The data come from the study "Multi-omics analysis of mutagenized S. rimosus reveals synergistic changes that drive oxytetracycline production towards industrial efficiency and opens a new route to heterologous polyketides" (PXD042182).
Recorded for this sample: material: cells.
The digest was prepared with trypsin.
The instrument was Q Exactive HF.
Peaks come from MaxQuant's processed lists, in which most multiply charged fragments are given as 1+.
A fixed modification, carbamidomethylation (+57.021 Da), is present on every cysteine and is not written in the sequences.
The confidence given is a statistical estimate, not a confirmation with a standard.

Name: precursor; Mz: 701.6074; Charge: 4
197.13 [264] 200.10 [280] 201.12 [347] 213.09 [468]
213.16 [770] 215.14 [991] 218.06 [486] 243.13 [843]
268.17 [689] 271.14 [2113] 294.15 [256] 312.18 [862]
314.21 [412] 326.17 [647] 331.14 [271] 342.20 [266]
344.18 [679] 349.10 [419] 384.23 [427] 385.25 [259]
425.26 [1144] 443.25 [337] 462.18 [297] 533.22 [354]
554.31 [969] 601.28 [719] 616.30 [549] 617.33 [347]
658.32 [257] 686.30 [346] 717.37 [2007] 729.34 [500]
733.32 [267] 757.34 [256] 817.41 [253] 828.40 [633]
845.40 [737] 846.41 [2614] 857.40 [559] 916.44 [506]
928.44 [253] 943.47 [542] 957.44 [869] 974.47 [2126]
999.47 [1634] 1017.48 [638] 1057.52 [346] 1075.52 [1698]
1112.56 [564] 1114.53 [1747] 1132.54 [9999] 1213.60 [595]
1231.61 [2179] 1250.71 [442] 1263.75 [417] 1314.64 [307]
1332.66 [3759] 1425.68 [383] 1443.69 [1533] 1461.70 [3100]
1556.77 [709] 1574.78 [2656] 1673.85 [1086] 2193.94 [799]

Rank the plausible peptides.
{"AAQIGCMLATLVIETVGTQEYELHR": 0.99}

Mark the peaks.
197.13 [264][internal TL-H2O] 200.10 [280][internal AQ] 201.12 [347][internal TV] 213.09 [468][?]
213.16 [770][internal LV] 215.14 [991][internal TL] 218.06 [486][internal GC] 243.13 [843][internal IE]
268.17 [689][?] 271.14 [2113][b_3] 294.15 [256][?] 312.18 [862][?]
314.21 [412][internal TLV] 326.17 [647][internal IET-H2O] 331.14 [271][internal IGC] 342.20 [266][internal VIE]
344.18 [679][internal IET] 349.10 [419][internal GCM] 384.23 [427][b_4] 385.25 [259][internal ATLV]
425.26 [1144][y_3] 443.25 [337][internal VIET] 462.18 [297][internal IGCM] 533.22 [354][?]
554.31 [969][y_4] 601.28 [719][b_6] 616.30 [549][y_10(2+)] 617.33 [347][?]
658.32 [257][y_11-NH3(2+)] 686.30 [346][?] 717.37 [2007][y_5] 729.34 [500][?]
733.32 [267][?] 757.34 [256][?] 817.41 [253][?] 828.40 [633][y_6-H2O]
845.40 [737][b_8] 846.41 [2614][y_6] 857.40 [559][?] 916.44 [506][b_9]
928.44 [253][?] 943.47 [542][?] 957.44 [869][y_7-NH3] 974.47 [2126][y_7]
999.47 [1634][b_10-H2O] 1017.48 [638][b_10] 1057.52 [346][y_8-H2O] 1075.52 [1698][y_8]
1112.56 [564][b_11-H2O] 1114.53 [1747][y_9-H2O] 1132.54 [9999][y_9] 1213.60 [595][y_10-H2O]
1231.61 [2179][y_10] 1250.71 [442][?] 1263.75 [417][?] 1314.64 [307][y_11-H2O]
1332.66 [3759][y_11] 1425.68 [383][?] 1443.69 [1533][y_12-H2O] 1461.70 [3100][y_12]
1556.77 [709][y_13-H2O] 1574.78 [2656][y_13] 1673.85 [1086][y_14] 2193.94 [799][?]

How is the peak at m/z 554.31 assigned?
m/z 554.31 is due to y_4, that is, the last 4 residues (ELHR), charge 1+.

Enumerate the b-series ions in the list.
b3, b4, b6, b8, b9 and b10.

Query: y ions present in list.
y3, y4, y5, y6, y7, y8, y9, y10, y11, y12, y13 and y14.

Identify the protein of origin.
Adenosine kinase (adoK, A0ABY3Z800), residues 276 to 300.